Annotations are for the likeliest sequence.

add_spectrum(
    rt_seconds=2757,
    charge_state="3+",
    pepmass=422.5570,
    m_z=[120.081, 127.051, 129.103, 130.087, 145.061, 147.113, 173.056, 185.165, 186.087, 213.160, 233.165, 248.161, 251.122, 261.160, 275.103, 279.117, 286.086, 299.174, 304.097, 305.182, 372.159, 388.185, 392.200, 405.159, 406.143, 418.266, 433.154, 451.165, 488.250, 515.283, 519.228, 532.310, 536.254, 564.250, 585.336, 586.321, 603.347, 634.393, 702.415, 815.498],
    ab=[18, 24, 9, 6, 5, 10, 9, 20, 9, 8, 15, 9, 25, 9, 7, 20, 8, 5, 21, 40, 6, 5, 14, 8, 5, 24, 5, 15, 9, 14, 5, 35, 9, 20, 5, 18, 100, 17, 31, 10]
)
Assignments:
603.347  y6
305.182  y3
532.310  y5
702.415  y7
251.122  internal-MF-CO
418.266  y4
304.097  b3
185.165  internal-LV-CO
564.250  b5
279.117  internal-MF
120.081  immonium F
586.321  y6-NH3
451.165  b4
233.165  internal-FL-CO
515.283  y5-NH3
392.200  internal-MFL
147.113  y1
815.498  y8
129.103  y1-H2O
248.161  y2
261.160  internal-FL
173.056  b2
186.087  internal-AN
536.254  a5
213.160  internal-LV
286.086  b3-H2O
130.087  y1-NH3
433.154  b4-H2O
299.174  internal-ANL
585.336  y6-H2O
145.061  a2
Putative peptide: GDMFLVANLGTK
Confidence: 99%
Molecular formula: C56H92N14O17S; Calculated monoisotopic mass: 1264.6486 Da; Precursor mass error: +0.5 ppm; Explained intensity: 86%; Bonds covered: 10 of 11; Protein match: Biotinidase (BTD, P43251); Precursor neutral mass: 1264.649 Da; Residues the ladder does not order: G1-D2

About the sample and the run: This sample is of Homo sapiens origin. enzyme=trypsin. Fragmentation was done with HCD.